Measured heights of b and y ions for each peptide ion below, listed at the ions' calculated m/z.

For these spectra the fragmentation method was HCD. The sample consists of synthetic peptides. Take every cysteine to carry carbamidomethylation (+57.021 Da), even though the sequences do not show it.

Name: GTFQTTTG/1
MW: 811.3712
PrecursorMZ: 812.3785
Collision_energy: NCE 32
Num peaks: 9
159.076 39 b(2)
177.087 73 y(2)
278.135 15 y(3)
306.145 39 b(3)
434.203 58 b(4)
507.241 45 y(5)
535.251 100 b(5)
636.299 36 b(6)
654.309 12 y(6)

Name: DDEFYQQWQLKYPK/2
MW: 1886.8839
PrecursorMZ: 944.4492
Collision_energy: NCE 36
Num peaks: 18
147.113 17 y(1)
231.061 68 b(2)
244.166 83 y(2)
360.104 100 b(3)
407.229 29 y(3)
507.172 23 b(4)
535.324 13 y(4)
648.408 12 y(5)
670.235 8 b(5)
691.367 5 y(10)^2+
776.466 7 y(6)
798.294 3 b(6)
829.422 4 y(12)^2+
962.546 9 y(7)
1090.604 7 y(8)
1112.432 3 b(8)
1218.663 6 y(9)
1381.726 3 y(10)

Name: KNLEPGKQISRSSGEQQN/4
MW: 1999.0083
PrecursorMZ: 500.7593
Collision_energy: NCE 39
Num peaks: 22
133.061 100 y(1)
243.145 11 b(2)
261.119 3 y(2)
356.229 14 b(3)
384.224 5 b(7)^2+
417.910 1 b(11)^3+
448.253 9 b(8)^2+
475.932 4 b(13)^3+
485.272 39 b(4)
494.939 48 b(14)^3+
504.795 2 b(9)^2+
537.953 22 b(15)^3+
580.639 4 b(16)^3+
582.325 2 b(5)
623.326 2 b(17)^3+
639.346 12 b(6)
713.394 1 b(13)^2+
741.905 10 b(14)^2+
767.441 16 b(7)
806.426 30 b(15)^2+
870.455 6 b(16)^2+
895.500 1 b(8)

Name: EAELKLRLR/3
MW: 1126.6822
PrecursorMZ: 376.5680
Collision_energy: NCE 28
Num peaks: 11
175.119 7 y(1)
201.087 4 b(2)
222.656 3 y(3)^2+
279.198 25 y(4)^2+
288.203 3 y(2)
343.245 68 y(5)^2+
399.787 100 y(6)^2+
464.309 76 y(7)^2+
477.293 1 b(8)^2+
499.827 27 y(8)^2+
557.388 1 y(4)

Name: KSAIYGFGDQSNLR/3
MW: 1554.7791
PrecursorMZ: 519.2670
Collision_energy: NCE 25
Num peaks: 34
175.119 13 y(1)
216.134 2 b(2)
245.143 3 y(4)^2+
282.163 2 b(5)^2+
287.171 4 b(3)
288.203 11 y(2)
309.172 21 y(5)^2+
310.674 7 b(6)^2+
366.685 13 y(6)^2+
384.208 8 b(7)^2+
395.196 16 y(7)^2+
400.255 40 b(4)
402.246 27 y(3)
412.719 7 b(8)^2+
468.730 18 y(8)^2+
470.232 10 b(9)^2+
489.278 100 y(4)
497.241 10 y(9)^2+
534.261 5 b(10)^2+
563.319 27 b(5)
577.777 3 b(11)^2+
578.773 15 y(10)^2+
617.337 42 y(5)
620.340 86 b(6)
635.315 1 y(11)^2+
714.349 2 y(13)^2+
732.363 18 y(6)
767.409 30 b(7)
789.385 41 y(7)
824.430 11 b(8)
936.453 2 y(8)
939.457 12 b(9)
993.475 3 y(9)
1067.516 1 b(10)

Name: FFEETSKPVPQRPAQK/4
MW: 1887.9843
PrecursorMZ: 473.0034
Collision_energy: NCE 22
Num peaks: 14
147.113 2 y(1)
295.144 12 b(2)
340.870 2 y(9)^3+
412.741 4 y(7)^2+
424.187 1 b(3)
446.261 4 y(12)^3+
489.276 6 y(13)^3+
510.801 11 y(9)^2+
532.290 100 y(14)^3+
581.313 89 y(15)^3+
618.365 2 y(11)^2+
668.888 2 y(12)^2+
733.410 5 y(13)^2+
824.474 2 y(7)

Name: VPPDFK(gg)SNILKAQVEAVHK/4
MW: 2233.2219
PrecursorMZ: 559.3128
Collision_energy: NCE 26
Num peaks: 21
147.113 4 y(1)
197.128 17 b(2)
284.172 2 y(2)
399.711 2 b(6)^2+
409.208 1 b(4)
454.277 3 y(4)
505.293 4 y(9)^2+
556.277 3 b(5)
561.835 21 y(10)^2+
583.320 5 y(5)
594.325 1 b(15)^3+
609.348 3 y(15)^3+
618.377 6 y(11)^2+
675.399 8 y(12)^2+
680.041 100 y(17)^3+
712.392 21 y(18)^3+
718.915 9 y(13)^2+
810.447 2 y(7)
881.484 4 y(8)
913.518 2 y(15)^2+
926.502 1 b(16)^2+

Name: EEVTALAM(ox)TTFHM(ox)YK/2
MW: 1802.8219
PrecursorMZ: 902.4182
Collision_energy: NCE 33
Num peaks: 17
147.113 13 y(1)
259.092 100 b(2)
310.176 12 y(2)
358.161 32 b(3)
457.212 18 y(3)
459.209 12 b(4)
594.270 33 y(4)
643.330 6 b(6)
741.339 10 y(5)
842.387 12 y(6)
943.434 24 y(7)
1090.470 13 y(8)
1161.507 24 y(9)
1274.591 16 y(10)
1345.628 10 y(11)
1347.625 9 b(12)
1446.676 9 y(12)

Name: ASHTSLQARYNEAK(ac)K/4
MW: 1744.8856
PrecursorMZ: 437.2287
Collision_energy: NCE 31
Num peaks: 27
147.113 33 y(1)
159.076 1 b(2)
211.118 4 y(5)^3+
242.611 1 b(5)^2+
296.135 17 b(3)
299.153 3 b(6)^2+
317.218 43 y(2)
388.255 25 y(3)
397.183 12 b(4)
475.756 8 y(7)^2+
476.752 6 b(9)^2+
484.215 35 b(5)
511.275 100 y(8)^2+
517.298 8 y(4)
529.946 1 y(13)^3+
558.283 19 b(10)^2+
558.957 1 y(14)^3+
575.304 76 y(9)^2+
597.299 13 b(6)
615.305 10 b(11)^2+
631.341 1 y(5)
631.846 6 y(10)^2+
675.362 3 y(11)^2+
679.826 3 b(12)^2+
725.358 2 b(7)
725.886 6 y(12)^2+
794.404 5 y(6)

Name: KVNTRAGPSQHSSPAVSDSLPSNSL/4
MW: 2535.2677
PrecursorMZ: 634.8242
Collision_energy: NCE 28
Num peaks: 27
110.071 5 immonium H
132.102 16 y(1)
219.134 30 y(2)
333.177 9 y(3)
420.209 4 y(4)
421.890 4 b(12)^3+
450.901 9 b(13)^3+
483.252 4 b(14)^3+
506.931 47 b(15)^3+
517.262 100 y(5)
539.953 27 b(16)^3+
568.964 14 b(17)^3+
588.815 8 b(11)^2+
607.306 43 b(18)^3+
632.331 8 b(12)^2+
636.317 65 b(19)^3+
674.012 10 b(20)^3+
675.847 28 b(13)^2+
724.374 3 b(14)^2+
759.892 46 b(15)^2+
802.398 4 b(24)^3+
803.398 4 y(24)^3+
809.426 37 b(16)^2+
852.942 8 b(17)^2+
910.456 16 b(18)^2+
953.972 62 b(19)^2+
1010.514 35 b(20)^2+

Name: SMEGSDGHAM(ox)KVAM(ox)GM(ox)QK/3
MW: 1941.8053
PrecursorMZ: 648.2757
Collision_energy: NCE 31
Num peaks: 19
147.113 3 y(1)
219.080 76 b(2)
275.171 3 y(2)
348.122 16 b(3)
479.228 4 y(4)
571.772 5 y(10)^2+
623.763 1 b(12)^2+
626.264 8 y(5)
640.301 13 y(11)^2+
668.812 20 y(12)^2+
697.301 20 y(6)
726.326 13 y(13)^2+
769.842 13 y(14)^2+
796.369 9 y(7)
798.352 85 y(15)^2+
862.874 100 y(16)^2+
924.464 4 y(8)
928.394 3 y(17)^2+
1142.537 3 y(10)

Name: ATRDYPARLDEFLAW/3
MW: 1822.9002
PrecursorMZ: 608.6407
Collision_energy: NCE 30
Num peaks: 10
205.097 69 y(1)
276.134 31 y(2)
329.193 1 b(3)
444.220 7 b(4)
466.241 1 b(8)^2+
580.296 16 b(10)^2+
644.818 20 b(11)^2+
718.352 42 b(12)^2+
774.894 79 b(13)^2+
810.412 100 b(14)^2+